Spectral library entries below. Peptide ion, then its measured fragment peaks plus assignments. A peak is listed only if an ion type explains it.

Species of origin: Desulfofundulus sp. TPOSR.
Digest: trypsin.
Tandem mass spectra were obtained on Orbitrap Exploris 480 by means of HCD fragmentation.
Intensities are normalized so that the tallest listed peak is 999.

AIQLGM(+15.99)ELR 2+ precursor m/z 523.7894
    m/z=101.071; h=470; assignment=immonium Q
    m/z=157.134; h=999; assignment=a2
    m/z=175.120; h=183; assignment=y1
    m/z=185.129; h=307; assignment=b2
    m/z=214.156; h=113; assignment=internal IQ-CO
    m/z=242.151; h=128; assignment=internal IQ
    m/z=279.157; h=32; assignment=y5-CH4SO²⁺
    m/z=288.204; h=152; assignment=y2
    m/z=311.157; h=58; assignment=y5²⁺
    m/z=313.188; h=375; assignment=b3
    m/z=417.249; h=124; assignment=y3
    m/z=422.723; h=497; assignment=y7-H2O²⁺
    m/z=431.728; h=52; assignment=y7²⁺
    m/z=500.284; h=39; assignment=y4-CH4SO
    m/z=557.307; h=389; assignment=y5-CH4SO
    m/z=564.286; h=65; assignment=y4
    m/z=621.305; h=725; assignment=y5
    m/z=670.391; h=457; assignment=y6-CH4SO
    m/z=734.390; h=603; assignment=y6
    m/z=798.452; h=467; assignment=y7-CH4SO
    m/z=844.444; h=49; assignment=y7-H2O
    m/z=845.424; h=165; assignment=y7-NH3
    m/z=862.449; h=592; assignment=y7
Certainty: very high, 99%